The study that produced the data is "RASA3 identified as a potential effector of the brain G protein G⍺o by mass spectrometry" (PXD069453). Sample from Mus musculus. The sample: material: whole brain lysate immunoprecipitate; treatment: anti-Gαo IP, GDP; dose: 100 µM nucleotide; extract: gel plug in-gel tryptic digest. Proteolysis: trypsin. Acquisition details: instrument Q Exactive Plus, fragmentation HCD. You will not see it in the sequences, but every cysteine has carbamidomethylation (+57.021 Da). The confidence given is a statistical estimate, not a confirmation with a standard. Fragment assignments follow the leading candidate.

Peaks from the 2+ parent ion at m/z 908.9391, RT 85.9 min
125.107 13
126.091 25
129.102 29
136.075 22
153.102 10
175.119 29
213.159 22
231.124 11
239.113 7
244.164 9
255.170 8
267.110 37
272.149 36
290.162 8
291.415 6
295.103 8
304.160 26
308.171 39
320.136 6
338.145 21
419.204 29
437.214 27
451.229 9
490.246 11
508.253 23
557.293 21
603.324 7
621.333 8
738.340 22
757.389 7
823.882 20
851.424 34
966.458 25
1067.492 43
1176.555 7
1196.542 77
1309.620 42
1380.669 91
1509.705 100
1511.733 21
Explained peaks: 136.075 (imm(Y)), 175.119 (y1), 239.113 (int(HE-CO)), 267.110 (int(HE)), 290.162 (b2-H2O), 304.160 (y2), 308.171 (b2), 320.136 (int(HEA-H2O)), 338.145 (int(HEA)), 419.204 (b3-H2O), 437.214 (b3), 451.229 (int(HEAI)), 490.246 (b4-H2O), 508.253 (b4), 603.324 (b5-H2O), 621.333 (b5), 738.340 (y6), 823.882 (y14++), 851.424 (b7), 966.458 (b8), 1067.492 (y9), 1196.542 (y10), 1309.620 (y11), 1380.669 (y12), 1509.705 (y13)
Peptide: (ac)-KHEAIETDIAAYEER (medium, 80%) or K(ac)HEAIETDIAAYEER (very low, 10%)
These differ only in where the modification sits.
Protein match: Spectrin beta chain, non-erythrocytic 1 (Sptbn1, Q62261)
Location: 463-477
Taxon: Mus musculus
Precursor neutral mass: 1815.864 Da